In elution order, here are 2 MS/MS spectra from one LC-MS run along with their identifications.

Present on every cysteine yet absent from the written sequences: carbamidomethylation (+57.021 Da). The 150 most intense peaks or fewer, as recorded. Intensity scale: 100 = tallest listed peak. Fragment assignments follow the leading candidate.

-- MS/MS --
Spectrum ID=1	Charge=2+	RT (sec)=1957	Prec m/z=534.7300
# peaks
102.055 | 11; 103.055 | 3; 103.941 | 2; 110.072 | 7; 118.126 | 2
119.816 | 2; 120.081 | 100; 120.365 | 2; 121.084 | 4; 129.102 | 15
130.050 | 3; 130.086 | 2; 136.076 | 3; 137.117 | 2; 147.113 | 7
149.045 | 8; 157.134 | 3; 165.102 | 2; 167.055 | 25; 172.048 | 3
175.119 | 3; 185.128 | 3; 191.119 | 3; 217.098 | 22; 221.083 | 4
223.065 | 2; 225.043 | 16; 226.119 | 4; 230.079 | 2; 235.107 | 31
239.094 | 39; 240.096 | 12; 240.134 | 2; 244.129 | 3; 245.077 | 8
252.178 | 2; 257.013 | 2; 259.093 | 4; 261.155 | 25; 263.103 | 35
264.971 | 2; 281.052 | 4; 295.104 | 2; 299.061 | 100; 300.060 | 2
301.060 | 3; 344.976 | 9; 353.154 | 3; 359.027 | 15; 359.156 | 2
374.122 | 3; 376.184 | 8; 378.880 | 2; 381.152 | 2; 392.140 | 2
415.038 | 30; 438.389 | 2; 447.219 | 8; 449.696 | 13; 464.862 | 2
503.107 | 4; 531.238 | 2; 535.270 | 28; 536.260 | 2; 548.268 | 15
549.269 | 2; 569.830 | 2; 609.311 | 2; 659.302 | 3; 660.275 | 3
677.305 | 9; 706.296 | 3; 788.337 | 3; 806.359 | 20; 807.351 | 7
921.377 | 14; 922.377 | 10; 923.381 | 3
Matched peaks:
ion	m/z
y1 +K	147.11
y2 +N	261.16
y3 +N[+0.9840]	376.18
y4 +A	447.22
y5 +T	548.27
y6 +E	677.31
y7 +E	806.36
y8 +D	921.38
b2 +FD	263.10
b3 +E	392.14
y1-H2O	129.10
y1-NH3	130.09
y2-NH3	244.13
y3-NH3	359.16
y5-NH3	531.24
y6-H2O	659.30
y6-NH3	660.28
y7-H2O	788.34
a2	235.11
int(N[+0.9840]N)	230.08
int(DE)	245.08
int(EE)	259.09
immonium E	102.06
immonium F	120.08
immonium F+i	121.08
y5+i	549.27
y8+i	922.38
y8+2i	923.38
Leading candidate: FDEETAN[+0.9840]NK [probable, 95%]

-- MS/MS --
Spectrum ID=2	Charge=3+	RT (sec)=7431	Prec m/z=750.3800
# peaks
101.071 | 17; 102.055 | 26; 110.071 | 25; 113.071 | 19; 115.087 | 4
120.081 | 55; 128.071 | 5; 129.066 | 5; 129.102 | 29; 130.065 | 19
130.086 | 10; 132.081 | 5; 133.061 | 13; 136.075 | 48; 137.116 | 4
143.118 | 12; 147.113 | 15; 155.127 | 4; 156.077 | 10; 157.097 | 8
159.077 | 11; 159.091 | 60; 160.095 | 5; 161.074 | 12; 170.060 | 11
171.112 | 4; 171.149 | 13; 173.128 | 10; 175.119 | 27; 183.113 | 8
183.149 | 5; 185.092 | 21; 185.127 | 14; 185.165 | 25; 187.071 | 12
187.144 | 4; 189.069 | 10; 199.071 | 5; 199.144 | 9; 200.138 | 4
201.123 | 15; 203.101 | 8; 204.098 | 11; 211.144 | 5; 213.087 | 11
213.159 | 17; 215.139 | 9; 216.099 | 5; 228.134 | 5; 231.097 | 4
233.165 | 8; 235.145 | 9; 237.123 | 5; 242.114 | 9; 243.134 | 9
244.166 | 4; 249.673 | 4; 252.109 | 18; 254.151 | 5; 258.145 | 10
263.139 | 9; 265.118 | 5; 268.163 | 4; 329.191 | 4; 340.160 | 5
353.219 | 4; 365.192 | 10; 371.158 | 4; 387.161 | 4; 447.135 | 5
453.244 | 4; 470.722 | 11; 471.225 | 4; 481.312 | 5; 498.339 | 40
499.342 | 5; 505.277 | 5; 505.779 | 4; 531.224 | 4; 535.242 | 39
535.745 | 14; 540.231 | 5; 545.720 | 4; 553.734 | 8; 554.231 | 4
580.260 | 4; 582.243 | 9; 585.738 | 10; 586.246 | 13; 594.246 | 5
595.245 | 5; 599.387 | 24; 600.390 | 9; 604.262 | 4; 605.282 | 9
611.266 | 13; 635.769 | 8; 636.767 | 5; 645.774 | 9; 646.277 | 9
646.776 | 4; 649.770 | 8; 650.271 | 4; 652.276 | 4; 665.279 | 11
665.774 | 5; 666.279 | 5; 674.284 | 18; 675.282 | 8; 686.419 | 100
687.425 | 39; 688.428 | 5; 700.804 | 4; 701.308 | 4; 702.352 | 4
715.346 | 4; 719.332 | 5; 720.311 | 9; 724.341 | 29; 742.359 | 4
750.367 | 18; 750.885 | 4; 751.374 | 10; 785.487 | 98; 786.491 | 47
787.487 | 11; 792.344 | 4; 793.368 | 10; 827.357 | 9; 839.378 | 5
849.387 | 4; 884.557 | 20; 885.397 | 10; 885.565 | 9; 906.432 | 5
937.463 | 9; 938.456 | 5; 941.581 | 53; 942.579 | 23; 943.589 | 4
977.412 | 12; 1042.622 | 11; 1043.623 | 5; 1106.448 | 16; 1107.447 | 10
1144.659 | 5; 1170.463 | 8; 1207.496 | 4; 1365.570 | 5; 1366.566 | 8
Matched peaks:
ion	m/z
y1 +R	175.12
y4 +PLI	498.34
y4^2	249.67
y5 +T	599.39
y6 +S	686.42
y7 +V	785.49
y8 +V	884.56
y9 +G	941.58
y10 +T	1042.62
b4	605.28
b5 +D	720.31
b7 +QE	977.41
b8 +E	1106.45
b8^2	553.73
b9 +T	1207.50
b9^2	604.26
b11 +TG	1365.57
y4-NH3	481.31
b10-H2O^2	645.77
b11-H2O^2	674.28
int(GV-CO)	129.10
int(GV)	157.10
int(TG)	159.08
int(VV-CO)	171.15
int(PL-CO)	183.15
int(TT-H2O)	185.09
int(VV)	199.14
int(TT)	203.10
int(PL)	211.14
int(ET-H2O)	213.09
int(ET)	231.10
int(TGV)	258.15
int(RN[+0.9840]D)	387.16
immonium Q	101.07
immonium E	102.06
immonium F	120.08
immonium W	159.09
immonium W+i	160.10
y4+i	499.34
b8^2+i	554.23
y5+i	600.39
b10-H2O^2+i	646.28
b10-H2O^2+2i	646.78
y6+i	687.43
y6+2i	688.43
y7+i	786.49
y8+i	885.57
y9+i	942.58
y9+2i	943.59
y10+i	1043.62
b8+i	1107.45
Leading candidate: WFRN[+0.9840]DQEETTGVVSTPLIR [probable, 95%]

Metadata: The sample originates from Homo sapiens. Proteome characterization of organ-confined prostate tumors and adjacent non-malignant prostate tissue from formalin-fixed paraffin-embedded radical prostatectomy specimens, quantified against a Super-SILAC spike-in standard. This part holds six samples, each fractionated into six strong anion exchange fractions. Conditions of this sample: material: prostate tissue, FFPE radical prostatectomy; method: Super-SILAC spike-in standard, Q Exactive; extract: whole cell protein extract, FASP digest, SAX fractionation. Enzymatic digestion was performed using trypsin. MS/MS fragmentation: HCD.